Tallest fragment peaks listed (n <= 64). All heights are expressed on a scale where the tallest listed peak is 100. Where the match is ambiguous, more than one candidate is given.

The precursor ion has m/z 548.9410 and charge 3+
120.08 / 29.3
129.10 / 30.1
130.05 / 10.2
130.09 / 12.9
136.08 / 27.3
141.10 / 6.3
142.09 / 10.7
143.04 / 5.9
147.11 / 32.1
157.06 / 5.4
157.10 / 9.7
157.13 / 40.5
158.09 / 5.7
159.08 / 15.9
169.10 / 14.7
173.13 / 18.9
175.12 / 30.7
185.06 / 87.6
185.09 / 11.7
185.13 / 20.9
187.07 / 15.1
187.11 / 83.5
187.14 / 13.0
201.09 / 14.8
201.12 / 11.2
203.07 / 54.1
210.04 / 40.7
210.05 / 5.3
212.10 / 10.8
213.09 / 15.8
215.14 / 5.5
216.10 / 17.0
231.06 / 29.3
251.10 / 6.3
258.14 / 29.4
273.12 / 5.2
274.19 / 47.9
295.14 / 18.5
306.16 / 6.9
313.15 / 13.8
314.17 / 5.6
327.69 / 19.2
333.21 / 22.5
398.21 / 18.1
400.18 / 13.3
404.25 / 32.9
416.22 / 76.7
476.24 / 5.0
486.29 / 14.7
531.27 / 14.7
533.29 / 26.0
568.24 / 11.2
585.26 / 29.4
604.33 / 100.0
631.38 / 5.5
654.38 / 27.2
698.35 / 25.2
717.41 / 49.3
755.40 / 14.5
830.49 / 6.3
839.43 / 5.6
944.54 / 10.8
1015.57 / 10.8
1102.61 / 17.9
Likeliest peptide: DDPSQSANLLAEAK(cm)K
Probability correct: 75%
Observed mass: 1643.801 Da
Fragment assignments: {"129.10": "y1-H2O", "130.09": "y1-NH3", "147.11": "y1", "203.07": "a2", "231.06": "b2", "258.14": "y4-H2O²⁺", "273.12": "int SAN", "295.14": "int PSQ-H2O", "313.15": "int PSQ", "314.17": "int LAE", "333.21": "y2", "400.18": "int PSQS", "404.25": "y3", "533.29": "y4", "585.26": "int PSQSAN", "604.33": "y5", "717.41": "y6", "830.49": "y7", "944.54": "y8", "1015.57": "y9", "1102.61": "y10"}

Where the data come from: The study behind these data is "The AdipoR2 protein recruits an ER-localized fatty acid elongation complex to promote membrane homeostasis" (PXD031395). The study covers Caenorhabditis elegans and Homo sapiens. Sample conditions: strain: HEK293; material: cells; genotype: HA::AdipoR2 stable expression; extract: anti-HA immunoprecipitate; method: Q Exactive HF, HCD. The proteins had been digested by trypsin. Fragmentation by HCD.